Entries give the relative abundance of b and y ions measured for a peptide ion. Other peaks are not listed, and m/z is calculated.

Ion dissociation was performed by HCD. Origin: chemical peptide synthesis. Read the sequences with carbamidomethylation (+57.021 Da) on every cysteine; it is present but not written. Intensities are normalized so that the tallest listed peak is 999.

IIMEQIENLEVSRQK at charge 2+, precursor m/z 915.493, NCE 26
mz 227.1754; height 320; assignment b2
mz 358.2159; height 100; assignment b3
mz 431.2725; height 60; assignment y3
mz 487.2585; height 190; assignment b4
mz 518.3045; height 380; assignment y4
mz 615.3171; height 310; assignment b5
mz 617.3729; height 280; assignment y5
mz 728.4011; height 250; assignment b6
mz 736.8888; height 200; assignment y12^2+
mz 746.4155; height 350; assignment y6
mz 802.4091; height 999; assignment y13^2+
mz 857.4437; height 90; assignment b7
mz 858.9511; height 100; assignment y14^2+
mz 973.5425; height 390; assignment y8
mz 1084.5707; height 190; assignment b9
mz 1102.5851; height 719; assignment y9
mz 1213.6133; height 80; assignment b10
mz 1215.6692; height 340; assignment y10
mz 1343.7278; height 60; assignment y11
mz 1472.7704; height 90; assignment y12

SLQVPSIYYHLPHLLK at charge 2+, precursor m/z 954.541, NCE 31
mz 147.1128; height 40; assignment y1
mz 201.1234; height 290; assignment b2
mz 260.1969; height 80; assignment y2
mz 329.1819; height 999; assignment b3
mz 373.2809; height 60; assignment y3
mz 428.2504; height 150; assignment b4
mz 510.3398; height 40; assignment y4
mz 607.3926; height 549; assignment y5
mz 648.8768; height 20; assignment y10^2+
mz 692.3928; height 40; assignment y11^2+
mz 720.4767; height 130; assignment y6
mz 740.9192; height 420; assignment y12^2+
mz 790.4534; height 80; assignment y13^2+
mz 857.5356; height 140; assignment y7
mz 1020.5989; height 120; assignment y8
mz 1183.6622; height 150; assignment y9
mz 1188.6047; height 20; assignment b10
mz 1296.7463; height 40; assignment y10
mz 1301.6888; height 20; assignment b11
mz 1383.7783; height 70; assignment y11
mz 1480.8311; height 729; assignment y12
mz 1579.8995; height 50; assignment y13

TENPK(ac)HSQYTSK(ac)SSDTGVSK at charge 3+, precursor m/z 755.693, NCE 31
mz 231.0975; height 659; assignment b2
mz 234.1448; height 390; assignment y2
mz 345.1405; height 150; assignment b3
mz 390.2347; height 80; assignment y4
mz 475.7431; height 70; assignment y9^2+
mz 482.7278; height 60; assignment b8^2+
mz 491.2824; height 310; assignment y5
mz 519.2591; height 70; assignment y10^2+
mz 606.3093; height 60; assignment y6
mz 693.3414; height 360; assignment y7
mz 749.3577; height 60; assignment b6
mz 780.3734; height 999; assignment y8
mz 912.4421; height 70; assignment y16^2+
mz 950.4789; height 330; assignment y9
mz 960.9685; height 420; assignment y17^2+
mz 964.4483; height 180; assignment b8
mz 1017.9900; height 370; assignment y18^2+
mz 1037.5110; height 490; assignment y10
mz 1127.5116; height 60; assignment b9
mz 1138.5586; height 300; assignment y11
mz 1301.6219; height 80; assignment y12
mz 1315.5913; height 80; assignment b11

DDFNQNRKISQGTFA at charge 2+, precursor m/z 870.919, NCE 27
mz 231.0612; height 70; assignment b2
mz 237.1234; height 210; assignment y2
mz 338.1711; height 30; assignment y3
mz 378.1296; height 120; assignment b3
mz 395.1925; height 80; assignment y4
mz 492.1725; height 90; assignment b4
mz 509.7387; height 20; assignment b8^2+
mz 523.2511; height 120; assignment y5
mz 566.2807; height 50; assignment b9^2+
mz 609.7968; height 60; assignment b10^2+
mz 610.2831; height 290; assignment y6
mz 620.2311; height 50; assignment b5
mz 625.3360; height 50; assignment y11^2+
mz 673.8260; height 290; assignment b11^2+
mz 682.3575; height 130; assignment y12^2+
mz 702.3367; height 100; assignment b12^2+
mz 723.3672; height 50; assignment y7
mz 734.2740; height 20; assignment b6
mz 752.8606; height 370; assignment b13^2+
mz 755.8917; height 999; assignment y13^2+
mz 813.4052; height 460; assignment y14^2+
mz 826.3948; height 420; assignment b14^2+
mz 851.4622; height 70; assignment y8
mz 890.3751; height 150; assignment b7
mz 1007.5632; height 40; assignment y9
mz 1018.4701; height 200; assignment b8
mz 1121.6062; height 100; assignment y10
mz 1131.5542; height 460; assignment b9
mz 1218.5862; height 100; assignment b10
mz 1249.6648; height 30; assignment y11
mz 1346.6448; height 40; assignment b11
mz 1363.7076; height 20; assignment y12
mz 1403.6663; height 20; assignment b12

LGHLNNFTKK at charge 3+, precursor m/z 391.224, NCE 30
mz 147.1128; height 729; assignment y1
mz 171.1128; height 160; assignment b2
mz 262.1656; height 160; assignment y4^2+
mz 275.2078; height 450; assignment y2
mz 308.1717; height 999; assignment b3
mz 376.2554; height 909; assignment y3
mz 421.2558; height 200; assignment b4
mz 432.7505; height 110; assignment y7^2+
mz 501.2800; height 310; assignment y8^2+
mz 523.3239; height 430; assignment y4
mz 529.7907; height 769; assignment y9^2+
mz 535.2987; height 270; assignment b5
mz 637.3668; height 210; assignment y5
mz 649.3416; height 420; assignment b6
mz 751.4097; height 330; assignment y6
mz 864.4938; height 509; assignment y7

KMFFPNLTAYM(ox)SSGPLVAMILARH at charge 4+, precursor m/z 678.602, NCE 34
mz 156.0768; height 999; assignment y1
mz 312.1779; height 80; assignment y2
mz 370.7154; height 30; assignment y6^2+
mz 383.2150; height 230; assignment y3
mz 406.2340; height 50; assignment y7^2+
mz 407.2112; height 50; assignment b3
mz 439.7333; height 40; assignment b7^2+
mz 490.2571; height 30; assignment b8^2+
mz 496.2990; height 380; assignment y4
mz 554.2795; height 240; assignment b4
mz 560.8366; height 100; assignment y10^2+
mz 578.3006; height 30; assignment y16^3+
mz 589.3474; height 130; assignment y11^2+
mz 609.3831; height 330; assignment y5
mz 632.8633; height 80; assignment y12^2+
mz 651.3323; height 40; assignment b5
mz 676.3794; height 210; assignment y13^2+
mz 740.4236; height 350; assignment y6
mz 749.8971; height 240; assignment y14^2+
mz 765.3752; height 280; assignment b6
mz 811.4607; height 679; assignment y7
mz 831.4287; height 160; assignment y15^2+
mz 878.4593; height 120; assignment b7
mz 910.5291; height 230; assignment y8
mz 979.5070; height 70; assignment b8
mz 1023.6132; height 40; assignment y9
mz 1050.5441; height 180; assignment b9
mz 1120.6659; height 120; assignment y10
mz 1177.6874; height 120; assignment y11
mz 1213.6074; height 70; assignment b10
mz 1264.7195; height 60; assignment y12
mz 1351.7515; height 50; assignment y13

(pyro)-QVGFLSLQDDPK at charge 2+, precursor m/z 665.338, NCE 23
mz 147.1128; height 20; assignment y1
mz 211.1077; height 10; assignment b2
mz 244.1656; height 280; assignment y2
mz 268.1292; height 20; assignment b3
mz 359.1925; height 50; assignment y3
mz 415.1976; height 769; assignment b4
mz 458.2427; height 50; assignment y8^2+
mz 474.2195; height 100; assignment y4
mz 528.2817; height 280; assignment b5
mz 531.7769; height 40; assignment y9^2+
mz 560.2877; height 40; assignment y10^2+
mz 602.2780; height 200; assignment y5
mz 615.3137; height 110; assignment b6
mz 715.3621; height 250; assignment y6
mz 802.3941; height 999; assignment y7
mz 915.4782; height 589; assignment y8

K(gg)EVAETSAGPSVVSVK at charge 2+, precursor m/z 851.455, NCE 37
mz 147.1128; height 490; assignment y1
mz 246.1812; height 200; assignment y2
mz 333.2133; height 849; assignment y3
mz 372.1878; height 719; assignment b2
mz 432.2816; height 769; assignment y4
mz 471.2562; height 999; assignment b3
mz 531.3501; height 140; assignment y5
mz 542.2933; height 230; assignment b4
mz 671.3359; height 210; assignment b5
mz 715.4349; height 549; assignment y7
mz 772.4564; height 869; assignment y8
mz 843.4935; height 410; assignment y9
mz 930.5255; height 639; assignment y10
mz 987.4742; height 210; assignment b9
mz 1031.5731; height 789; assignment y11
mz 1160.6157; height 430; assignment y12
mz 1231.6528; height 699; assignment y13
mz 1330.7213; height 380; assignment y14

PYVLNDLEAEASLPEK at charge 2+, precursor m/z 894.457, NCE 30
mz 147.1128; height 80; assignment y1
mz 261.1234; height 999; assignment b2
mz 276.1554; height 40; assignment y2
mz 360.1918; height 689; assignment b3
mz 373.2082; height 809; assignment y3
mz 473.2758; height 130; assignment b4
mz 486.2922; height 110; assignment y4
mz 573.3243; height 130; assignment y5
mz 587.3188; height 60; assignment b5
mz 644.3614; height 140; assignment y6
mz 702.3457; height 130; assignment b6
mz 773.4039; height 90; assignment y7
mz 815.4298; height 40; assignment b7
mz 844.4411; height 230; assignment y8
mz 944.4724; height 60; assignment b8
mz 973.4836; height 230; assignment y9
mz 1015.5095; height 40; assignment b9
mz 1086.5677; height 190; assignment y10
mz 1144.5521; height 50; assignment b10
mz 1201.5947; height 170; assignment y11
mz 1215.5892; height 30; assignment b11
mz 1302.6212; height 20; assignment b12
mz 1315.6376; height 370; assignment y12
mz 1428.7217; height 340; assignment y13
mz 1527.7900; height 200; assignment y14
mz 1690.8534; height 30; assignment y15

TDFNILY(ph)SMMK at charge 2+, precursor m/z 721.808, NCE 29
mz 147.1128; height 70; assignment y1
mz 217.0819; height 100; assignment b2
mz 364.1503; height 60; assignment b3
mz 478.1932; height 170; assignment b4
mz 496.2258; height 160; assignment y4
mz 591.2773; height 60; assignment b5
mz 739.2554; height 470; assignment y5
mz 852.3395; height 999; assignment y6
mz 965.4236; height 400; assignment y7
mz 1079.4666; height 360; assignment y8
mz 1226.5349; height 80; assignment y9

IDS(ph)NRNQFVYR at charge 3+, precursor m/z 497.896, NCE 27
mz 175.1190; height 170; assignment y1
mz 229.1183; height 210; assignment b2
mz 338.1823; height 240; assignment y2
mz 390.6555; height 60; assignment b6^2+
mz 396.1166; height 30; assignment b3
mz 437.2507; height 360; assignment y3
mz 454.6847; height 70; assignment b7^2+
mz 491.7645; height 80; assignment y7^2+
mz 548.7859; height 300; assignment y8^2+
mz 584.3191; height 470; assignment y4
mz 632.2852; height 999; assignment y9^2+
mz 689.7986; height 370; assignment y10^2+
mz 712.3777; height 60; assignment y5
mz 780.3036; height 50; assignment b6
mz 826.4206; height 60; assignment y6
mz 908.3622; height 50; assignment b7

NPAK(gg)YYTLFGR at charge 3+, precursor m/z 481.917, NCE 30
mz 175.1190; height 100; assignment y1
mz 190.1080; height 20; assignment y3^2+
mz 212.1030; height 110; assignment b2
mz 232.1404; height 200; assignment y2
mz 246.6501; height 40; assignment y4^2+
mz 283.1401; height 50; assignment b3
mz 297.1739; height 10; assignment y5^2+
mz 378.7056; height 10; assignment y6^2+
mz 379.2088; height 999; assignment y3
mz 476.7298; height 10; assignment b7^2+
mz 492.2929; height 699; assignment y4
mz 525.2780; height 40; assignment b4
mz 581.3062; height 20; assignment y8^2+
mz 593.3406; height 669; assignment y5
mz 665.3511; height 90; assignment y10^2+
mz 688.3413; height 60; assignment b5
mz 756.4039; height 170; assignment y6
mz 851.4046; height 10; assignment b6
mz 919.4672; height 120; assignment y7
mz 952.4523; height 20; assignment b7

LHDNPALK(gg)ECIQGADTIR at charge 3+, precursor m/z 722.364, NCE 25
mz 175.1190; height 80; assignment y1
mz 251.1503; height 460; assignment b2
mz 288.2030; height 30; assignment y2
mz 324.6586; height 30; assignment b6^2+
mz 366.1772; height 180; assignment b3
mz 380.7010; height 60; assignment y7^2+
mz 389.2507; height 110; assignment y3
mz 437.2431; height 30; assignment y8^2+
mz 480.2201; height 320; assignment b4
mz 502.2696; height 100; assignment b8^2+
mz 504.2776; height 100; assignment y4
mz 517.2584; height 60; assignment y9^2+
mz 566.7909; height 90; assignment b9^2+
mz 575.3148; height 140; assignment y5
mz 577.2729; height 30; assignment b5
mz 581.7797; height 40; assignment y10^2+
mz 632.3362; height 999; assignment y6
mz 646.8062; height 200; assignment b10^2+
mz 648.3100; height 350; assignment b6
mz 702.8486; height 330; assignment y11^2+
mz 703.3483; height 500; assignment b11^2+
mz 759.3907; height 160; assignment y12^2+
mz 760.3948; height 949; assignment y7
mz 761.3940; height 819; assignment b7
mz 767.3776; height 200; assignment b12^2+
mz 794.9092; height 50; assignment y13^2+
mz 795.8883; height 30; assignment b13^2+
mz 831.4069; height 40; assignment b14^2+
mz 843.4356; height 619; assignment y14^2+
mz 873.4789; height 400; assignment y8
mz 888.9203; height 50; assignment b15^2+
mz 900.4571; height 130; assignment y15^2+
mz 939.4442; height 40; assignment b16^2+
mz 957.9705; height 380; assignment y16^2+
mz 1003.5320; height 130; assignment b8
mz 1026.5000; height 30; assignment y17^2+
mz 1033.5095; height 410; assignment y9
mz 1132.5746; height 100; assignment b9
mz 1162.5521; height 390; assignment y10
mz 1292.6052; height 40; assignment b10
mz 1404.6899; height 90; assignment y11
mz 1405.6892; height 80; assignment b11